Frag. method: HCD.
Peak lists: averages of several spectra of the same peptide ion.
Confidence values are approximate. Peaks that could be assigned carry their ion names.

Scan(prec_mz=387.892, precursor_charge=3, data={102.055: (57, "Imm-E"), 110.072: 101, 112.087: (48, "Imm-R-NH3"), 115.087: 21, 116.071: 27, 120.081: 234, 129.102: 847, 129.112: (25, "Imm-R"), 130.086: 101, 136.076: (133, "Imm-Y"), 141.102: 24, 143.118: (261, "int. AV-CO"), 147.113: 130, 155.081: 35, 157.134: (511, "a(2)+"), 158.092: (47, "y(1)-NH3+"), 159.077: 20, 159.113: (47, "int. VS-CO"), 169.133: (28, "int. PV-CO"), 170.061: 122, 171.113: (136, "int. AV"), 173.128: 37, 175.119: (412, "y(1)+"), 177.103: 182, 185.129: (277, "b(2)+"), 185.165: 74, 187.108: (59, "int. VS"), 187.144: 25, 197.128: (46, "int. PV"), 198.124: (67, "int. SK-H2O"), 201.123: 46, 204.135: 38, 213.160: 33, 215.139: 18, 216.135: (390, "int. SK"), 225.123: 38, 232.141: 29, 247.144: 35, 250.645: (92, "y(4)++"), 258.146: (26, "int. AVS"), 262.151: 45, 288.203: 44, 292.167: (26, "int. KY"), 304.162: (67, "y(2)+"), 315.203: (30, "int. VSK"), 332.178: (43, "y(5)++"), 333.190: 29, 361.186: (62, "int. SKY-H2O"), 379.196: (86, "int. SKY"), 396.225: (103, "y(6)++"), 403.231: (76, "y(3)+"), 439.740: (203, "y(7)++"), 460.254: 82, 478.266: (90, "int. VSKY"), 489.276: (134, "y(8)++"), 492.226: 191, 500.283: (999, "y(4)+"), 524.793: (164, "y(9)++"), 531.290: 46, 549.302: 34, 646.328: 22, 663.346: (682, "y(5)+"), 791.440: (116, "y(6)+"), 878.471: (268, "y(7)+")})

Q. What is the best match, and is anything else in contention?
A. LAVSKYPVER, very strong, 99%

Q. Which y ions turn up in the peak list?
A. y1, y2, y3, y4, y5, y6, y7, y8 and y9.

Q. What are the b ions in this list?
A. b2.

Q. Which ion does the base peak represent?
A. The identity of the m/z 500.283 peak is y(4)+: the last 4 residues (PVER), charge 1+.

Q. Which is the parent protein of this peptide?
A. tRNA pseudouridine synthase B (truB, P60340), residues 203 to 212.